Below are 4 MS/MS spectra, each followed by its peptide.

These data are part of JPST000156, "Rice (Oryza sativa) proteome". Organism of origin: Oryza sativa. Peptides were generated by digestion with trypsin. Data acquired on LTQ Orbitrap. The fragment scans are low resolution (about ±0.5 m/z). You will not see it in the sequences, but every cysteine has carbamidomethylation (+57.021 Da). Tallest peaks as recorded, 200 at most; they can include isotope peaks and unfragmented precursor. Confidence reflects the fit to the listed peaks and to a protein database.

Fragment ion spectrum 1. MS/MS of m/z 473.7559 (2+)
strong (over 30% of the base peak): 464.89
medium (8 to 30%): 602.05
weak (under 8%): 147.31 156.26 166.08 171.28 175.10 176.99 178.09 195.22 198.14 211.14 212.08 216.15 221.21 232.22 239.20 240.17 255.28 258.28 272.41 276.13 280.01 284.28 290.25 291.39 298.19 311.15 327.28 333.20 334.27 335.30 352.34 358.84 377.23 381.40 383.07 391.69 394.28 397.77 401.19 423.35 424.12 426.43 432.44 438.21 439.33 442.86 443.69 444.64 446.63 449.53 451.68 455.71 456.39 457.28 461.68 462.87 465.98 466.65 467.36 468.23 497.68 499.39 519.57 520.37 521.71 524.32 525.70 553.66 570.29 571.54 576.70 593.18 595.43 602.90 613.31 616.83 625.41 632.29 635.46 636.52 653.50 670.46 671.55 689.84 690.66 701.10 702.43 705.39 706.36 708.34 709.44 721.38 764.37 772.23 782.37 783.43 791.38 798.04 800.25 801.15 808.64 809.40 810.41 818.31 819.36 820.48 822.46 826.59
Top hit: HTLAFTEK
Conf.: 90%
Neutral mass: 945.497 Da
Annotated peaks: b2 (239.20); parent-H2O(2+) (464.89); y6 (708.34); y6 M+1 (709.44); y7 (809.40); y7 M+1 (810.41)

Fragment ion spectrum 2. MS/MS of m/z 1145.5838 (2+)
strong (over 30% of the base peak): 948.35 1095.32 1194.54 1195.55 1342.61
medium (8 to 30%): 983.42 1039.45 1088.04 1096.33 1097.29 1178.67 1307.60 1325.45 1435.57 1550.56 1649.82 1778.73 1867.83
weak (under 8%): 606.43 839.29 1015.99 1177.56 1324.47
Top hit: GQNLVEVDQIVFPEEAVFEK
Conf.: 90%
Neutral mass: 2289.153 Da
Annotated peaks: y8 (948.35); b9 (983.42); y9 (1095.32); y9 M+1 (1096.33); y10 (1194.54); y11 (1307.60); b12-H2O (1324.47); b12-NH3 (1325.45); b12 (1342.61); y12 (1435.57); y13 or b14-H2O (1550.56); y14 (1649.82); y15 (1778.73); b17 (1867.83)

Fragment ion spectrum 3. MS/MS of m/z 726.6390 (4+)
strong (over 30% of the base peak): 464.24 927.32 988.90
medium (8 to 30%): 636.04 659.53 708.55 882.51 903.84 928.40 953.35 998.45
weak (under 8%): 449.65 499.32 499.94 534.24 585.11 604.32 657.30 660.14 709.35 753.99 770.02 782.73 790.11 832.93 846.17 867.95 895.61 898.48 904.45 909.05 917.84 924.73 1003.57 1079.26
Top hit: AAVAWEAAKPLVIEEVEVAPPQAMEVR
Conf.: 90%
Neutral mass: 2902.527 Da
Annotated peaks: b9(2+) (449.65); y8(2+) (464.24); b5 (499.32); y4 (534.24); b12(2+) (604.32); b15(2+) (790.11); b17(2+) (903.84); y8 (927.32); y8 M+1 (928.40); b18(2+) (953.35); b19(2+) (988.90); y9 (998.45); y18(2+) (1003.57)

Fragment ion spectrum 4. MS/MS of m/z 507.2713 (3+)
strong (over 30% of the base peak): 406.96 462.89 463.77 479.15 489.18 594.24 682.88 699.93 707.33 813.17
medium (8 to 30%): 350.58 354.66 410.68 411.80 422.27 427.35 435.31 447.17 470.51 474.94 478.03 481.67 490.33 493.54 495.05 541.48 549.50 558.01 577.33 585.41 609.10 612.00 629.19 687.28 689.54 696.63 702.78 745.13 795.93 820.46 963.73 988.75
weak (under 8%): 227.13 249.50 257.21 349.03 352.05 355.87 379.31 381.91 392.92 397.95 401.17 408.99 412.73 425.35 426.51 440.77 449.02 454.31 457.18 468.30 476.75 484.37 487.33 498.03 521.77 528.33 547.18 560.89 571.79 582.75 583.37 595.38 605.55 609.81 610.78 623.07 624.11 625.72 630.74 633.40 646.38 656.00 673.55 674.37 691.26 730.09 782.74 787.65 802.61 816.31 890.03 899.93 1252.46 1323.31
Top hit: AANVAMAALLDGFQK
Conf.: 99%
Neutral mass: 1518.792 Da
Annotated peaks: b8(2+) (350.58); b9(2+) (406.96); y7(2+) (410.68); y3 (422.27); b5 (427.35); b10(2+) (463.77); y4 (479.15); y9(2+) (481.67); y10(2+) (547.18); b12(2+) (549.50); b6 (558.01); y11(2+) (582.75); y5 (594.24); y5 M+1 (595.38); b7 (629.19); b14(2+) (687.28); y13(2+) (689.54); y6 (707.33); b9 (813.17); y7 (820.46)